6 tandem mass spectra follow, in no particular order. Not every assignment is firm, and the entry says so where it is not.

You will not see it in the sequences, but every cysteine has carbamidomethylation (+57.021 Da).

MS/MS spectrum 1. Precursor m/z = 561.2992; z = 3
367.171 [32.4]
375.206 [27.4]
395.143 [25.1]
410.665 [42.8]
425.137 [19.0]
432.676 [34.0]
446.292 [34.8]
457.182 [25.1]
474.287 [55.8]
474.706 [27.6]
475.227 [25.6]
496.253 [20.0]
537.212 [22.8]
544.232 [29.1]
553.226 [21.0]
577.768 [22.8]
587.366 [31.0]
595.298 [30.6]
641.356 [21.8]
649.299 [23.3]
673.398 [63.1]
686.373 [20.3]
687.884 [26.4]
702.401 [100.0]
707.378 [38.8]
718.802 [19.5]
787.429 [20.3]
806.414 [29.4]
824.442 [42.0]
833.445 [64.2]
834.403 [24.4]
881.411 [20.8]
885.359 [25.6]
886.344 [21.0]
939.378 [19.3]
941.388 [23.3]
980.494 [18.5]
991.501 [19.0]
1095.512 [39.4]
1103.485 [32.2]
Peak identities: b4 (474.287), b8-H2O++ (496.253), b9-H2O++ (577.768), b5 (587.366), y5 (673.398), b6 (702.401), y6 (833.445), y7 (980.494), b8-H2O (991.501), y8 (1095.512)
Rank 1: RFAVLDFCYHLLK (confidence 0.90)
Cleavages seen: 5 of 12

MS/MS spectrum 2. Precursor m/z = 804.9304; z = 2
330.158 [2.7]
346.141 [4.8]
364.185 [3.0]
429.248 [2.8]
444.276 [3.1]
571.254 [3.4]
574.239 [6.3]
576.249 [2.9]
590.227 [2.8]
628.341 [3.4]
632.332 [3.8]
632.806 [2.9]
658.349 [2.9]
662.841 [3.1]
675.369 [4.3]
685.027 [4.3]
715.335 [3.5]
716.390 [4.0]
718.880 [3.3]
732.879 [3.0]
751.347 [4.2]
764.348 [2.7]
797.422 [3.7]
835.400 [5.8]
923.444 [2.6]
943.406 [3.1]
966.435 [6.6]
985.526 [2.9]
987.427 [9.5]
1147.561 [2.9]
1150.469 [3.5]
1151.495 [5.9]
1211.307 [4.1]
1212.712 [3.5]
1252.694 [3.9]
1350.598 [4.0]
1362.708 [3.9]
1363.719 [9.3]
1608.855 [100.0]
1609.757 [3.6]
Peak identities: b12++ (658.349), y12 (1362.708), precursor (1608.855)
Rank 1: FVTSCSRPPLLGFK (confidence 0.60)

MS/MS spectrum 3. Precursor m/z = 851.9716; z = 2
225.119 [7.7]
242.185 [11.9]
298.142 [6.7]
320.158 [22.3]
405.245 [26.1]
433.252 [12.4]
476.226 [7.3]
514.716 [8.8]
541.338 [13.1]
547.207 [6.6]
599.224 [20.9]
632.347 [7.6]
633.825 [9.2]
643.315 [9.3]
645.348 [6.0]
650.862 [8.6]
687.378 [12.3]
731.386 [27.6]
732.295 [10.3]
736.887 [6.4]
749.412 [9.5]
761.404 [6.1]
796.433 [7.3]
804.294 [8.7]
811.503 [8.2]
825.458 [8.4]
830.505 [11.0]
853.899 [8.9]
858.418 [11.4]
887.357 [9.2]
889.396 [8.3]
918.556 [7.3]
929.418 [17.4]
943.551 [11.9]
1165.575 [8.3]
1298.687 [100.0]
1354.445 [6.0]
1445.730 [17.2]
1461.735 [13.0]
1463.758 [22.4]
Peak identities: b2 (242.185), b3 (405.245), int PEENE (599.224), b11-NH3++ (643.315), y12++ (731.386), y7-H2O (811.503), y8 (943.551), y11 (1298.687), y12 (1461.735)
Rank 1: LKYPEENESVLLLR (confidence 0.60)

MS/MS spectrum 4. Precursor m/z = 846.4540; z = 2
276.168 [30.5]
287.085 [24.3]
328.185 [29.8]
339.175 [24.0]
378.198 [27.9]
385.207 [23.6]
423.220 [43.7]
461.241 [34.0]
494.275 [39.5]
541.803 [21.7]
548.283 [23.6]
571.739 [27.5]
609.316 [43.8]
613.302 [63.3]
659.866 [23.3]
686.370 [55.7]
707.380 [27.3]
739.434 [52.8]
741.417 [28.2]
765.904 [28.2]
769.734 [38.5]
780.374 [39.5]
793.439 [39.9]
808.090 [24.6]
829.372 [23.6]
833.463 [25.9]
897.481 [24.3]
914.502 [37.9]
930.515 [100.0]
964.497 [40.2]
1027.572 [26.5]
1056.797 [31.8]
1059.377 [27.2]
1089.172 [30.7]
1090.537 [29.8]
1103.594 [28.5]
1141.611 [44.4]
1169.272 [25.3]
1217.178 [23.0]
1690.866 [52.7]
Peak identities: y3 (423.220), b4 (461.241), y12++ (659.866), y13-H2O++ (707.380), y7 (793.439), y8 (930.515)
Rank 1: (+42.01)-AFLSSTLHSLGIFEK (confidence 0.90)
Cleavages seen: 5 of 14

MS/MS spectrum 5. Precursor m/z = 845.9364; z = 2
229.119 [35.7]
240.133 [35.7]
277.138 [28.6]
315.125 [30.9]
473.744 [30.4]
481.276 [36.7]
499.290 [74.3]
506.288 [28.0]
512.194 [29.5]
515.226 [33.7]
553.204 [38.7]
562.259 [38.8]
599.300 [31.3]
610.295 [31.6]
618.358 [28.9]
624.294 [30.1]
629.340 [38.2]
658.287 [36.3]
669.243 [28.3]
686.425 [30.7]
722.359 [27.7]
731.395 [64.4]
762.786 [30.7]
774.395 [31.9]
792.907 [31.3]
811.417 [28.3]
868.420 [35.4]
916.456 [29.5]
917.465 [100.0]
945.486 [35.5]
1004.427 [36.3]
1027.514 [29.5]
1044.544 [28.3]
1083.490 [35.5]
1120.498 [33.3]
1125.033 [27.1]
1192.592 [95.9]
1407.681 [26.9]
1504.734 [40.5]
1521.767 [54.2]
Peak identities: b5-H2O (481.276), b5 (499.290), b6-NH3 (629.340), y6 (731.395), y8 (917.465), y9-H2O (1027.514), y10 (1192.592), y12 (1407.681)
Rank 1: AVLSQFQADLDNLEK (confidence 0.90)
Cleavages seen: 4 of 14

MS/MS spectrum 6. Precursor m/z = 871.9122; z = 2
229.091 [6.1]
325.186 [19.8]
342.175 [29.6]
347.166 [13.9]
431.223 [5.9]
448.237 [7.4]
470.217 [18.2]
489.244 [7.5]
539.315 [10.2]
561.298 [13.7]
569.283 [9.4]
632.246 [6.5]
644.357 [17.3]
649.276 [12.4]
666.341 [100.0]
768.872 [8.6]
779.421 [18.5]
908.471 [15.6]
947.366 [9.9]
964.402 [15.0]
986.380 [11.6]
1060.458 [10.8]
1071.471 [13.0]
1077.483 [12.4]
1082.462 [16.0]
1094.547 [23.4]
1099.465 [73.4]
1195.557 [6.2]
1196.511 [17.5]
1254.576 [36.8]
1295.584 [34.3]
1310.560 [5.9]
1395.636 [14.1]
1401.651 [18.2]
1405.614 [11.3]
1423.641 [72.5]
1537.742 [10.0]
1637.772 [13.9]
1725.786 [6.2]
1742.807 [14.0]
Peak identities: y6 (666.341), y7 (779.421), y8 (908.471), b8-NH3 (947.366), b8 (964.402), b9-NH3 (1060.458), b9 (1077.483), precursor (1742.807)
Rank 1: (-17.03)-QFDIANYELFSSTPK (confidence 0.60)

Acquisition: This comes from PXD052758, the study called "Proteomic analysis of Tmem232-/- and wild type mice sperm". The sample was obtained from Mus musculus. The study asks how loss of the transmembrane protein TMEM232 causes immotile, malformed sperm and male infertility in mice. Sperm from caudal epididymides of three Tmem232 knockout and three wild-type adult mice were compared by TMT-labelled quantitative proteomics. Digested with trypsin. Acquisition instrument: timsTOF Pro. Fragment peaks have been charge-reduced to 1+ wherever their charge could be determined.